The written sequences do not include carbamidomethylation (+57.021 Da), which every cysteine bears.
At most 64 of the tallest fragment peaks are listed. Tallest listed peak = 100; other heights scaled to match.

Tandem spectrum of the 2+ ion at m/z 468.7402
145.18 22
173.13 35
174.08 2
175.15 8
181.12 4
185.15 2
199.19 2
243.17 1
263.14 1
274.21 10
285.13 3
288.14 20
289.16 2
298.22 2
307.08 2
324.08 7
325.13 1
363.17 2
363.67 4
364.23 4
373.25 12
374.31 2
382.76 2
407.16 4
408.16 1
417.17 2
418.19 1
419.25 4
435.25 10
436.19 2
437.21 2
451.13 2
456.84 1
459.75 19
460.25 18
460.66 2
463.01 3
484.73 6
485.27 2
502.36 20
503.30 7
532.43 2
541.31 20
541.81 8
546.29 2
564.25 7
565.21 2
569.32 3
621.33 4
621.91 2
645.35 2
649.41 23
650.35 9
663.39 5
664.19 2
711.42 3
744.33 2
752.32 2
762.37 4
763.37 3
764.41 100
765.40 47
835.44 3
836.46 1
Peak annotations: 145.18 a2 | 173.13 b2 | 175.15 y1 | 274.21 y2 | 288.14 b3 | 373.25 y3 | 374.31 y3 isotope | 435.25 b4 | 436.19 b4 isotope | 459.75 precursor-H2O^2 | 502.36 y4 | 503.30 y4 isotope | 564.25 b5 | 565.21 b5 isotope | 649.41 y5 | 650.35 y5 isotope | 663.39 b6 | 762.37 b7 | 763.37 b7 isotope | 764.41 y6 | 765.40 y6 isotope | 835.44 y7 | 836.46 y7 isotope
Leading candidate: TADFEVVR, almost certain, 99%
Matched intensity: 72%
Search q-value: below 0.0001
Observed mass: 935.466 Da
Residues whose order the peaks leave open: none

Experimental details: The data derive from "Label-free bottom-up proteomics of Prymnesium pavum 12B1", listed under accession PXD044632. Species: Prymnesium parvum. Sample conditions: strain: 12B1; material: lyophilized cell pellet; extract: tryptic peptides (urea/SDS lysate). Enzymatic digestion was performed using trypsin. Spectra were acquired by CID fragmentation; the instrument was Orbitrap Fusion. The fragment scans are low resolution (about ±0.5 m/z).